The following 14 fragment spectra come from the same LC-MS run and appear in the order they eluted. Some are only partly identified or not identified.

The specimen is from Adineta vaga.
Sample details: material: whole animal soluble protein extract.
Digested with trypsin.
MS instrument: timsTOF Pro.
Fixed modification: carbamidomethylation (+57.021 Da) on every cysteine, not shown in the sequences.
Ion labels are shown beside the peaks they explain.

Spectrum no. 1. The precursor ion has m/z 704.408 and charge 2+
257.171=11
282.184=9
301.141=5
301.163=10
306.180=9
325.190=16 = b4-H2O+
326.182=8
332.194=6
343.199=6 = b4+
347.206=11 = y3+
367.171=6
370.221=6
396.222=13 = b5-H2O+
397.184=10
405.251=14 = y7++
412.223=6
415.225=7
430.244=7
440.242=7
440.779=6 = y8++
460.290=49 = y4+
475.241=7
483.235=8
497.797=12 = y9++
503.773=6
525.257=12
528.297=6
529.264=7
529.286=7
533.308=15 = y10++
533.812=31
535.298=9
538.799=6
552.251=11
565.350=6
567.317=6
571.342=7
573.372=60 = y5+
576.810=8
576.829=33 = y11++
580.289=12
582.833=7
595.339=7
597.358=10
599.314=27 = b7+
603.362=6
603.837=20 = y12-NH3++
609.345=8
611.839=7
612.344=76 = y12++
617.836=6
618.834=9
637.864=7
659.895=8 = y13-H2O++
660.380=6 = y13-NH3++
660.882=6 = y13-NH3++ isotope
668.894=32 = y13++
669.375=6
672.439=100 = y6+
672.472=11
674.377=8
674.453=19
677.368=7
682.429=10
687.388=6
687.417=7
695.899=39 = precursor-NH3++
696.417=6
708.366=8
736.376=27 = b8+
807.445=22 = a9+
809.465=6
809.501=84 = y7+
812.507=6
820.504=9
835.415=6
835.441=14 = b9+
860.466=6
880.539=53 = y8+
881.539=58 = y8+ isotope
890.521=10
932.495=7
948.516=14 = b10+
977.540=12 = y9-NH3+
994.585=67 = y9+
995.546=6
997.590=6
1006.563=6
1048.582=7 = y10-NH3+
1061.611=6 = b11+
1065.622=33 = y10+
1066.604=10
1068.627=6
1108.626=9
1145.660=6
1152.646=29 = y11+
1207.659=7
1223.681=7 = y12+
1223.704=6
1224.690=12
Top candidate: ALASANAHVIITAR
ID confidence: 0.99
Other contenders: none close

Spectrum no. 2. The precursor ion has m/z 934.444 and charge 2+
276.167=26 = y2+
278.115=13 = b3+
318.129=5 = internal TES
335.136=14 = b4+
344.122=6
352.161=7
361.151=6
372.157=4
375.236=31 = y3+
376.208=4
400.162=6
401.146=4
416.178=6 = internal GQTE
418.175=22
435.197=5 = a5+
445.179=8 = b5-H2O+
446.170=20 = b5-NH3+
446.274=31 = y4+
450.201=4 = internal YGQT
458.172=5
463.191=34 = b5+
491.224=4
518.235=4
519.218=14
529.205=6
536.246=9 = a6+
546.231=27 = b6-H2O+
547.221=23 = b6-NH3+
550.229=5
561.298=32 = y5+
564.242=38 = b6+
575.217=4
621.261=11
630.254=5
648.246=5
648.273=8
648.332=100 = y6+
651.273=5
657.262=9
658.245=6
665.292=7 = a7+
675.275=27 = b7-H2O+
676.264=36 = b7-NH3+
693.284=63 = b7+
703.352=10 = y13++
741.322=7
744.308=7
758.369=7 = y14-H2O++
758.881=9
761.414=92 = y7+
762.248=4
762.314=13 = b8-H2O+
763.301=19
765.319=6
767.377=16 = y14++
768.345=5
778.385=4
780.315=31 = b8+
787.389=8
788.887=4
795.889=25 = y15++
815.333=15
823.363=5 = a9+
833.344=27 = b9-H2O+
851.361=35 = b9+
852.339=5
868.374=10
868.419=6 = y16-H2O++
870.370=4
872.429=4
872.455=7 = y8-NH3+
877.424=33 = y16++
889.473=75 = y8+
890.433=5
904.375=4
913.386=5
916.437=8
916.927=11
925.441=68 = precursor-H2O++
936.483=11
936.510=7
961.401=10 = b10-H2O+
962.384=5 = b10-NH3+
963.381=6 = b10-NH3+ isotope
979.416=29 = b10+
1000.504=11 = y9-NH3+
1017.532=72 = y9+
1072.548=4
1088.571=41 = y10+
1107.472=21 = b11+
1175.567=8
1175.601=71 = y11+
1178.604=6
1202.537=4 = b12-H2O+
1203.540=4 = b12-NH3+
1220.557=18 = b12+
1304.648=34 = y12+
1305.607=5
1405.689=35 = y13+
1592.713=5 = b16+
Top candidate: GGYGQTESAQQLSDAVTR
ID confidence: 0.99
Other contenders: none close

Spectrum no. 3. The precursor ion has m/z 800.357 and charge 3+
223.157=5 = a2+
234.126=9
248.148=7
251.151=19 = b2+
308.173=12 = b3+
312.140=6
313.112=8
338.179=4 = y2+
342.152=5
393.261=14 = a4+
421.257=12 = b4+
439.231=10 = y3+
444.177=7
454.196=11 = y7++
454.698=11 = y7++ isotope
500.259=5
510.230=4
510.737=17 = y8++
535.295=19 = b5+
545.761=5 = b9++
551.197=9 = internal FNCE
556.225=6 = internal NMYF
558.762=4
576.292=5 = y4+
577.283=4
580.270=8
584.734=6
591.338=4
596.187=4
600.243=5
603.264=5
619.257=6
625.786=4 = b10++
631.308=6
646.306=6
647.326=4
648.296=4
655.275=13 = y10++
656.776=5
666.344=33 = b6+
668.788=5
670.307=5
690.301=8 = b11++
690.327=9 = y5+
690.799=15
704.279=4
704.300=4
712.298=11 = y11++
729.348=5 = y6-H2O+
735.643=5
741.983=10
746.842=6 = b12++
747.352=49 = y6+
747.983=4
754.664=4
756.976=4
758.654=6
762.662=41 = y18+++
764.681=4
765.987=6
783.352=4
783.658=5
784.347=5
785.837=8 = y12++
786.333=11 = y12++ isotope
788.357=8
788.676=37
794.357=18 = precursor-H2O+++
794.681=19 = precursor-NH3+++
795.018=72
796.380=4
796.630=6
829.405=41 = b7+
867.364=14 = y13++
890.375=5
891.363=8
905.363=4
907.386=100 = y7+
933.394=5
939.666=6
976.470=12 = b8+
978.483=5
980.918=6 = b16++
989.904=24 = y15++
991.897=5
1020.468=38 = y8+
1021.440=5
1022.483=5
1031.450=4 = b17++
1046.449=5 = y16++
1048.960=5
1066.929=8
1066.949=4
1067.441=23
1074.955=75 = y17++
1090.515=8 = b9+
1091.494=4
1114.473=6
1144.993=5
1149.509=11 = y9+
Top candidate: LHGLNMYFNCEICGNHTYR
ID confidence: 0.99
Other contenders: none close

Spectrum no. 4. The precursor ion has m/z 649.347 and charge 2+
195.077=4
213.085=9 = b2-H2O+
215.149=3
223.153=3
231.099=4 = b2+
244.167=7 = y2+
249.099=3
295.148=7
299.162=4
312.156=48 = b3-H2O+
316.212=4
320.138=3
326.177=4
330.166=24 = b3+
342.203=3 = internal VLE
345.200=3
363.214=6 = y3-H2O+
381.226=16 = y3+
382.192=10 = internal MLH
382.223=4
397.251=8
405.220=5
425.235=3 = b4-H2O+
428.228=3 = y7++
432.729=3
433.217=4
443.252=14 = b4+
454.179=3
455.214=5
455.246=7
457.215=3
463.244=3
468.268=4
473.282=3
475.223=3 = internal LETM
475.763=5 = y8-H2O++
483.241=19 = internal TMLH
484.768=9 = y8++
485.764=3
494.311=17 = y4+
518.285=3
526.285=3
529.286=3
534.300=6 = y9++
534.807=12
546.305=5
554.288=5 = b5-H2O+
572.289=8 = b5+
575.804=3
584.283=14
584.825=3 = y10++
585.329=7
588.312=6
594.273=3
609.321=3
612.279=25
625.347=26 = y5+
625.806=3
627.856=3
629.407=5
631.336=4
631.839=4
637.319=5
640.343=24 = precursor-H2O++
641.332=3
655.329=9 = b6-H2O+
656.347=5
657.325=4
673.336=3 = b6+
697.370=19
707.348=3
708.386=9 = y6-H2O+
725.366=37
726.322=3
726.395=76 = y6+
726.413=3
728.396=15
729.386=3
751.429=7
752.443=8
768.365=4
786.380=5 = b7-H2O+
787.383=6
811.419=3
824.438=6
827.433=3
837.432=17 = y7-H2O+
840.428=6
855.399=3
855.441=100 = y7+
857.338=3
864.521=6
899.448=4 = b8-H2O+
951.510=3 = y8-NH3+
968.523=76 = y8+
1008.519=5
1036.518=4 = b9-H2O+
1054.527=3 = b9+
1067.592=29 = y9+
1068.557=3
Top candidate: ETVLETMLHPK
ID confidence: 0.99
Other contenders: none close

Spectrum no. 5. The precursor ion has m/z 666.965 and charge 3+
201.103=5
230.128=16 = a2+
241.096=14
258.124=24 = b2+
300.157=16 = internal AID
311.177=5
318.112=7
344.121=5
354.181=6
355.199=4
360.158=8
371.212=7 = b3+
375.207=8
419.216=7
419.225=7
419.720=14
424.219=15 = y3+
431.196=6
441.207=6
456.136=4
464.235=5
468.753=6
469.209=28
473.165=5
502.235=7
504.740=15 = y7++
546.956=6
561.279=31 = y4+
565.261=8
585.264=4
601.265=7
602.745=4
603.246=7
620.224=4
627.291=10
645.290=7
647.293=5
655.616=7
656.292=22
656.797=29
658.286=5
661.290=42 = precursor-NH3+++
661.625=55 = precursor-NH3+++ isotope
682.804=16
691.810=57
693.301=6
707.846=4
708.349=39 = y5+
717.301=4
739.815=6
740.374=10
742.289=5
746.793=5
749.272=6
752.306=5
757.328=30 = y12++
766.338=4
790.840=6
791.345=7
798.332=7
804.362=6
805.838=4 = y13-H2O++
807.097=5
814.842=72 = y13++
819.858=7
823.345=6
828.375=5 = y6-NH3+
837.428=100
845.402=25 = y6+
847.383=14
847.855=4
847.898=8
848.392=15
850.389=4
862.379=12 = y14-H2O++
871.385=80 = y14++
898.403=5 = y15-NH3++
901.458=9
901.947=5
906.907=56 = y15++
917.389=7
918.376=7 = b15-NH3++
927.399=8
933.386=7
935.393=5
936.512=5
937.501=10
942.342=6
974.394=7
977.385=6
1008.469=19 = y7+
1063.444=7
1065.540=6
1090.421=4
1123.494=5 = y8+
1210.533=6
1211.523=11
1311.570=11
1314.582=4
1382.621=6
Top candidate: WAIDM[Oxidation]ATADYHFHNYK
ID confidence: 0.99
Other contenders: none close

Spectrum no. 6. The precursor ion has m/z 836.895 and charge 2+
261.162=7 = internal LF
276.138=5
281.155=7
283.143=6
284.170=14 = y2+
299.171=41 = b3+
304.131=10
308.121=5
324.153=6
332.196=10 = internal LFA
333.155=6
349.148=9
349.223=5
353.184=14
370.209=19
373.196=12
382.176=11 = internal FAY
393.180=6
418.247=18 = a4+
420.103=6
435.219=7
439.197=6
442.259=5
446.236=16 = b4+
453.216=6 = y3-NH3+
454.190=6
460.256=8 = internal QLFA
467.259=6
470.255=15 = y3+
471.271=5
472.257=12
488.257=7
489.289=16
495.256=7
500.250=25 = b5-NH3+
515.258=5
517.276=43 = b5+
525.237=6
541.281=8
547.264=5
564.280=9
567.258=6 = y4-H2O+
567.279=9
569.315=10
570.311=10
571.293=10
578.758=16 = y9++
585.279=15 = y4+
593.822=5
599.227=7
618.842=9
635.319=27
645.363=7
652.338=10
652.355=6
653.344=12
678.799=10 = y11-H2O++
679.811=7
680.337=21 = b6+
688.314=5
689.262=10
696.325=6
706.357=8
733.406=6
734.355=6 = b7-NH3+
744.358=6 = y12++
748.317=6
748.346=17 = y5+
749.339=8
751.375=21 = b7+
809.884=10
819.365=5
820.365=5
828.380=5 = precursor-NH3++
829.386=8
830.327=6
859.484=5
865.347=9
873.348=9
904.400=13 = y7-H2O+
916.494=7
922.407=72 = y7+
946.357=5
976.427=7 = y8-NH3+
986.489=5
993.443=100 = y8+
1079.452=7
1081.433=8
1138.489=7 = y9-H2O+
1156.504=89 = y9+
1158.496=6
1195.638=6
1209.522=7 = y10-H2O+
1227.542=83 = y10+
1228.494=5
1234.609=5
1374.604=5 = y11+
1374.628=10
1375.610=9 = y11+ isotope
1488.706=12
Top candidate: GQLFAYASSYDWHK
ID confidence: 0.99
Other contenders: none close

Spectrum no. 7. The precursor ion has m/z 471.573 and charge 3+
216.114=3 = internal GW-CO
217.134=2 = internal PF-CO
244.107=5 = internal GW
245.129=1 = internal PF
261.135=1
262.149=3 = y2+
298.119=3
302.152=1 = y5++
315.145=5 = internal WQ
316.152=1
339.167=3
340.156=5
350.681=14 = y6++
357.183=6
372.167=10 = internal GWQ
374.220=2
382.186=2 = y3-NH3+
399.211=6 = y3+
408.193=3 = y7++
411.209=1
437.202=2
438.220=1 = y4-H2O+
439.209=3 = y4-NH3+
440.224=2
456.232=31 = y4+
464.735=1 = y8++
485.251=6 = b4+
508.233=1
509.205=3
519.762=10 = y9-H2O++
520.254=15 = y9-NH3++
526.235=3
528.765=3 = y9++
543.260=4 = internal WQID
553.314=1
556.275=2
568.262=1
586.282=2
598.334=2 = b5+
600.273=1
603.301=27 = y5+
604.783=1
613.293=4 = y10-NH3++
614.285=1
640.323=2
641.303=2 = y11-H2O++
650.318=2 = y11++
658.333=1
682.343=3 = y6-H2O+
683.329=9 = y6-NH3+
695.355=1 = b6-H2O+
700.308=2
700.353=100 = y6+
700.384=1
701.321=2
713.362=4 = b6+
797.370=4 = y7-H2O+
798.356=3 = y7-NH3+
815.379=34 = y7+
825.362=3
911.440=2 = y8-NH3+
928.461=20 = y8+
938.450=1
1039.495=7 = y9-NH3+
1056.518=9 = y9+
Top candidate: LGWQIDPFGHSR
ID confidence: 0.50
Other contenders: IGWQIDPFGHSR (0.50)
The I/L forms fit the peaks equally well.

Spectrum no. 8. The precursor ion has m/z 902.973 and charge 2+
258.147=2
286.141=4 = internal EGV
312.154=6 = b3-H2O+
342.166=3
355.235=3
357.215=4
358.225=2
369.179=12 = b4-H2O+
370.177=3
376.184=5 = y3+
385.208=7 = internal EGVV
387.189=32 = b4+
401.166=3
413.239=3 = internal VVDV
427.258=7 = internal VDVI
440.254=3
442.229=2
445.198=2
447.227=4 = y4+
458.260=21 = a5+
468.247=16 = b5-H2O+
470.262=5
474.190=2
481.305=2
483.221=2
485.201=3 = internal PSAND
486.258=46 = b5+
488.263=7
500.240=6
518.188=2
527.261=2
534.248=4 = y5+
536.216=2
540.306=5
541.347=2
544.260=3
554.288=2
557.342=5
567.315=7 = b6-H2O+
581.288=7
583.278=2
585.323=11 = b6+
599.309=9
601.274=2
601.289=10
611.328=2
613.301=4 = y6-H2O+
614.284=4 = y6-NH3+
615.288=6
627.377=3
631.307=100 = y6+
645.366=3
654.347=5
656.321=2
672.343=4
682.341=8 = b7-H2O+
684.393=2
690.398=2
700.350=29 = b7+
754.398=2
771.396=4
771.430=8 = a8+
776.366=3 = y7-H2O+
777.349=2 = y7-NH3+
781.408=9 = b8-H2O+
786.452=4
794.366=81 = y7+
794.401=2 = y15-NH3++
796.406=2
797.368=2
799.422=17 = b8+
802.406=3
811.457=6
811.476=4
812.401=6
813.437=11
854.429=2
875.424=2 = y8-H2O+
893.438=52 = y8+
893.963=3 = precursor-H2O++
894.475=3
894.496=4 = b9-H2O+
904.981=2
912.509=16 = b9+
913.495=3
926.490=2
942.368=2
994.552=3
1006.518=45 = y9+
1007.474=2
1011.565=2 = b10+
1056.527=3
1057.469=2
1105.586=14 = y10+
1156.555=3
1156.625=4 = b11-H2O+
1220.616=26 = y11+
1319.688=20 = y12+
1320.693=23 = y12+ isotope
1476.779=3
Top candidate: VTEGVVDVIVYPSANDK
ID confidence: 0.99
Other contenders: none close

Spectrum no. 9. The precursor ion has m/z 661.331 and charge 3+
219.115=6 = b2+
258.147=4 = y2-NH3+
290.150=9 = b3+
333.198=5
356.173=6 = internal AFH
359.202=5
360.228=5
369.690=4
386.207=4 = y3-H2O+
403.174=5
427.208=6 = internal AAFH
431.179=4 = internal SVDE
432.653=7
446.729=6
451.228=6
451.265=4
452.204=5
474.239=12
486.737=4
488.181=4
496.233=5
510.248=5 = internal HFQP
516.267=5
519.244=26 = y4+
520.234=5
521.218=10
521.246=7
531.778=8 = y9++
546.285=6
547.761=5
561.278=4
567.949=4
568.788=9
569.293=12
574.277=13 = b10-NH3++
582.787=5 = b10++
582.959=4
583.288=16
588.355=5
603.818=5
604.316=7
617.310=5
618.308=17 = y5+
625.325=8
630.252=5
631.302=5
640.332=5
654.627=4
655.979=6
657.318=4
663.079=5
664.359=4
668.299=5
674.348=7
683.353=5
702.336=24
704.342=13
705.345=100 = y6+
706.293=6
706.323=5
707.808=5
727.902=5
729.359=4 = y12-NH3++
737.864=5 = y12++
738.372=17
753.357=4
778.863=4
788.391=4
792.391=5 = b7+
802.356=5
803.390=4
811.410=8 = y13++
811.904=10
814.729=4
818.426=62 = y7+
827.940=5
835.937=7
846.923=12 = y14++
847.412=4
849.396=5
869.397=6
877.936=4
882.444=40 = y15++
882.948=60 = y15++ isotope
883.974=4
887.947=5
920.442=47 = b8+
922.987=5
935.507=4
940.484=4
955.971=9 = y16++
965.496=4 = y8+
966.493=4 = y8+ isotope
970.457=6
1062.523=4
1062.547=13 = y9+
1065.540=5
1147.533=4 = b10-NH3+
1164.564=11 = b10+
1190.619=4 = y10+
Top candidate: AFAAFHFQPFISVDEQK
ID confidence: 0.99
Other contenders: none close

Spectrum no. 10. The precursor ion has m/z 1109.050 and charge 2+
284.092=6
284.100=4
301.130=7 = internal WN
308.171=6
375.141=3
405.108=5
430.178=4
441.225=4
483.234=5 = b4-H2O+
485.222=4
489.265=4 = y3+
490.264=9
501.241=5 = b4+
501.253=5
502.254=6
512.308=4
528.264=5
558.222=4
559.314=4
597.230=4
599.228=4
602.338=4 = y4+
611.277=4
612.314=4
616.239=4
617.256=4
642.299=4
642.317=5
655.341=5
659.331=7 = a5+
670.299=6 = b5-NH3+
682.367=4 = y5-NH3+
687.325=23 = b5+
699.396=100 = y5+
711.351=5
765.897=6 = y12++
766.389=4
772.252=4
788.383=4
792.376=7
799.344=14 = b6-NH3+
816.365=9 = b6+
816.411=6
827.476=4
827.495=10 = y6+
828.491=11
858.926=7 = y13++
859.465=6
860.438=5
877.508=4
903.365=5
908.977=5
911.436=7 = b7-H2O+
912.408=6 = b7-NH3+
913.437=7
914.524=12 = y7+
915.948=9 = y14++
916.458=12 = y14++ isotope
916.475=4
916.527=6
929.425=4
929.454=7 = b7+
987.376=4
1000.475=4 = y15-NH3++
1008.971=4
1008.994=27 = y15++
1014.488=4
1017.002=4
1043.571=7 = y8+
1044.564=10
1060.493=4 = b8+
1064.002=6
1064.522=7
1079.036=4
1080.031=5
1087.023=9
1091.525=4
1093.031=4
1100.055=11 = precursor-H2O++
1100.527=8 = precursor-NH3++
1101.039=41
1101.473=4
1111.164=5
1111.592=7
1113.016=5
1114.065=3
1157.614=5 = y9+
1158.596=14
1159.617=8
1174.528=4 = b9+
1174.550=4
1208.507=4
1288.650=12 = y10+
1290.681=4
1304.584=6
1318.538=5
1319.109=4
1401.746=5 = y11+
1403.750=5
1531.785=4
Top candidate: TVWNWELMNESKPIWQR
ID confidence: 0.99
Other contenders: none close

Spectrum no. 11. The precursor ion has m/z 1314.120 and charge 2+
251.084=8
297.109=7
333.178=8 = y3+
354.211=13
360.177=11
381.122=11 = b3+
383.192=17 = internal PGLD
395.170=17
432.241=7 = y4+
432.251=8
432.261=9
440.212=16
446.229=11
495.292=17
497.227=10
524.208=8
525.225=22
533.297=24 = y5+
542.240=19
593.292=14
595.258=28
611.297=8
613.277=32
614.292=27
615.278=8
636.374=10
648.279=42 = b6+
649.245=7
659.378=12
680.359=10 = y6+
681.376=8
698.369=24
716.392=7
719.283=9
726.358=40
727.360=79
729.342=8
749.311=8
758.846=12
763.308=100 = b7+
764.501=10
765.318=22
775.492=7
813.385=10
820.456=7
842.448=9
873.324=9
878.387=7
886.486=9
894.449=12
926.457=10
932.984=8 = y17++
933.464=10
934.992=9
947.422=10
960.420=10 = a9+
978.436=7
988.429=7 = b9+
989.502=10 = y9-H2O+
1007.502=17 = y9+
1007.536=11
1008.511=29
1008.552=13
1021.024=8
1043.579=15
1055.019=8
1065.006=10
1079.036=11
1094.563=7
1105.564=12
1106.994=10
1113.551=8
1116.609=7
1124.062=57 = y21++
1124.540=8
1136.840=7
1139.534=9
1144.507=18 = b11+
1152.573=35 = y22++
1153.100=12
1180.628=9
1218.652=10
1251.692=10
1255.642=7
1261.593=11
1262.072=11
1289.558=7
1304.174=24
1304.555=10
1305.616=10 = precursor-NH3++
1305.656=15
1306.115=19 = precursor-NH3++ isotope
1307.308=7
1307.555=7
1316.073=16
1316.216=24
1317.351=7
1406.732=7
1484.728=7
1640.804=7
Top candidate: CYGPGLDPQGVFLESPTEFTVDAK
ID confidence: 0.90
Other contenders: none close
Likely also present: EHQFAIPAINVTSSSAINSVLEAAR [z=2] - b3+ 395.17, b4+ 542.24, b6+ 726.36, b8+ 894.45, b9+ 1007.54, y10+ 1043.58

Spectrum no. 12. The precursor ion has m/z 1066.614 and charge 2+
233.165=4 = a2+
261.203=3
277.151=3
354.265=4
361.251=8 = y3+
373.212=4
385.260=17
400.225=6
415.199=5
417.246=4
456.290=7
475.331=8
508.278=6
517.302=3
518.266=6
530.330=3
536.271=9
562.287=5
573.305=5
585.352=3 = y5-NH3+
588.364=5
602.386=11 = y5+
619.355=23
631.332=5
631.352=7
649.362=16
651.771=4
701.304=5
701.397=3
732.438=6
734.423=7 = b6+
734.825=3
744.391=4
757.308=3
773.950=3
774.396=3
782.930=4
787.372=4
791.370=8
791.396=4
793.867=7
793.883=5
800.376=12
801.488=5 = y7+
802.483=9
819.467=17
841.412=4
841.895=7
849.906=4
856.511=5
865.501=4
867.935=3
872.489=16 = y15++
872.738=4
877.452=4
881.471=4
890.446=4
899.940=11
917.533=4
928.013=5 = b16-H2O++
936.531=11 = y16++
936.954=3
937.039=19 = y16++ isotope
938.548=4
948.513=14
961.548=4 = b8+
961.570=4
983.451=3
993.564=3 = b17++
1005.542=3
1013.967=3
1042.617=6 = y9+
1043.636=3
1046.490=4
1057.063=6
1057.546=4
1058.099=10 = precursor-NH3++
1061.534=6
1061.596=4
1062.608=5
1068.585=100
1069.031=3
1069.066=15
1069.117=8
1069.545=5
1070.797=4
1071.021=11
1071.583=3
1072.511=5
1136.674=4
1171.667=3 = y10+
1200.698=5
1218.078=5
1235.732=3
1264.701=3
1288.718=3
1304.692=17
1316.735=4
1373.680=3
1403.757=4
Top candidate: FLKPTFNIEQLAQQLTLK
ID confidence: 0.90
Other contenders: none close

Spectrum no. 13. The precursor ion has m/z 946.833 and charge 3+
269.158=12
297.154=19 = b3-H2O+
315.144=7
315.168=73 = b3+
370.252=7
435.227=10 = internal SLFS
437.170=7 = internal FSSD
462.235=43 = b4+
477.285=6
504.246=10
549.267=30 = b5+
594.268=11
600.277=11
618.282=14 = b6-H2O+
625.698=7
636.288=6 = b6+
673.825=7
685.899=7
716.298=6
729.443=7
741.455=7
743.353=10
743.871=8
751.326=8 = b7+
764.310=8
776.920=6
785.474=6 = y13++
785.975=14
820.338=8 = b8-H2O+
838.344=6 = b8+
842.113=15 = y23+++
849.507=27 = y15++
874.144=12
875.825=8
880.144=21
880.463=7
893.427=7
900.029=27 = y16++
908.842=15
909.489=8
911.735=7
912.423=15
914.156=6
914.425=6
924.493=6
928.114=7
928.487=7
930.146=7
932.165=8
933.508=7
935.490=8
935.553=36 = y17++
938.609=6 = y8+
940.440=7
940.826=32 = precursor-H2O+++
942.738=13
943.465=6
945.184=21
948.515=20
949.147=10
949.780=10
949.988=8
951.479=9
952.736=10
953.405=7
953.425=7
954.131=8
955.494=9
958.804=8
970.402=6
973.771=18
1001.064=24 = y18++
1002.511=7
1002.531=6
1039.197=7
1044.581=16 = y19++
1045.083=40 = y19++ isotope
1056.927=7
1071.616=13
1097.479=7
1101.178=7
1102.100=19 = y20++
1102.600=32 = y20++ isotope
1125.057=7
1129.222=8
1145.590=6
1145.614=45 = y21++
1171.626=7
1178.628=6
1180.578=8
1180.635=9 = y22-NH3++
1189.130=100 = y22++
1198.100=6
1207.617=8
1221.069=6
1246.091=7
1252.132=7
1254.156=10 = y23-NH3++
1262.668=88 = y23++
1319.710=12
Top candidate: NSLFSSDSMATGALSFQRPLLVILDR
ID confidence: 0.90
Other contenders: none close

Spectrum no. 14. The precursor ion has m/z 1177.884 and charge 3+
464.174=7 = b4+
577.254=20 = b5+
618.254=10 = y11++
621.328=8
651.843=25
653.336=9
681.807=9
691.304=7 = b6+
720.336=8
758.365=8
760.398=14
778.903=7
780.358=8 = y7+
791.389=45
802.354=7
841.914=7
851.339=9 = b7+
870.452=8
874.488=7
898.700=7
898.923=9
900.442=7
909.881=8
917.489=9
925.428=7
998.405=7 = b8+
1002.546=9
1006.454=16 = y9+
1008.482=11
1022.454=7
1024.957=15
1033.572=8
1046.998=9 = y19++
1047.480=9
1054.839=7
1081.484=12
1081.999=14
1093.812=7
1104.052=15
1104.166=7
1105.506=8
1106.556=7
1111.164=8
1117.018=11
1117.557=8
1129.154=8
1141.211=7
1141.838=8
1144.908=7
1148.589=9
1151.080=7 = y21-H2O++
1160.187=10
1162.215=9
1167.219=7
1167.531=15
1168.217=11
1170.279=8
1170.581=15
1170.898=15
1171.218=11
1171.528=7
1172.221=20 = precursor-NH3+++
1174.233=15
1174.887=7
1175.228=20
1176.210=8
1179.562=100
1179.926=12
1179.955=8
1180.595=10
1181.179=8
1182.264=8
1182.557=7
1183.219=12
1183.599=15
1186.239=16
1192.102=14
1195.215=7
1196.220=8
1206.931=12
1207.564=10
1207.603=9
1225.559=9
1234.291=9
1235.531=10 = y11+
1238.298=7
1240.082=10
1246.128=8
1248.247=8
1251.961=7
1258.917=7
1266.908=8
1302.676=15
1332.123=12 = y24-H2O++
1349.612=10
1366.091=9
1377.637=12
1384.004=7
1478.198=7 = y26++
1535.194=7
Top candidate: ANDYINCFNTLLTTLNDLSLDNPECSTDIGK
ID confidence: 0.90
Other contenders: none close